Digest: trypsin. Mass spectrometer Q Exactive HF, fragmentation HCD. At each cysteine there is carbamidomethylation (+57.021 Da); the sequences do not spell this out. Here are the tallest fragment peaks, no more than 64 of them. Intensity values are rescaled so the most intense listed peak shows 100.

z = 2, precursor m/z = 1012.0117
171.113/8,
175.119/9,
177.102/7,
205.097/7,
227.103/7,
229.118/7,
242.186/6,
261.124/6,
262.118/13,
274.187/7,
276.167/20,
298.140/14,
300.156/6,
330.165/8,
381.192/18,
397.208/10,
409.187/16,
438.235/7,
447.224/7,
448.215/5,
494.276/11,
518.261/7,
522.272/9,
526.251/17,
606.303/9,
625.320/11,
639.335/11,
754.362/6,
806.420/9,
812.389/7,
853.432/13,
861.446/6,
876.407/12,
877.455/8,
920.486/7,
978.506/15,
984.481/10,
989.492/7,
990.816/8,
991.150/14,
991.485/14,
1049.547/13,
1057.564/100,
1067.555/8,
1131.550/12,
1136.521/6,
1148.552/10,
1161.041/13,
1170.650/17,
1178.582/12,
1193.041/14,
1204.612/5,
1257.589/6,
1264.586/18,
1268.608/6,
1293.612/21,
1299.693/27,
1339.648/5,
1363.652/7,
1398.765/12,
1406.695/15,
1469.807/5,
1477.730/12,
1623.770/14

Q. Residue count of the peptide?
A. 19 amino acid residues.

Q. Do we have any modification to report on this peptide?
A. No reportable modification.

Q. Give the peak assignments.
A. [(175.119, "y1"), (274.187, "y2"), (606.303, "y5"), (806.420, "y7"), (877.455, "y8"), (978.506, "y9"), (1049.547, "y10"), (1178.582, "y11"), (1293.612, "y12"), (1406.695, "y13"), (1477.730, "y14"), (171.113, "b2"), (242.186, "a3")]

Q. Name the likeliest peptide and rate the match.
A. VAVEFALDEATATVACTVR
Reliability: secure, 99%
Likely interfering peptide: GFGFIKPDEGEEELFAHFSAIQM[Oxidation]SGFK [z=3] - b2 205.097, b3 262.118, b4 409.187, y4 438.235, b5 522.272, y9 984.481, b9 991.485, y10 1131.550, y11 1268.608, y12 1339.648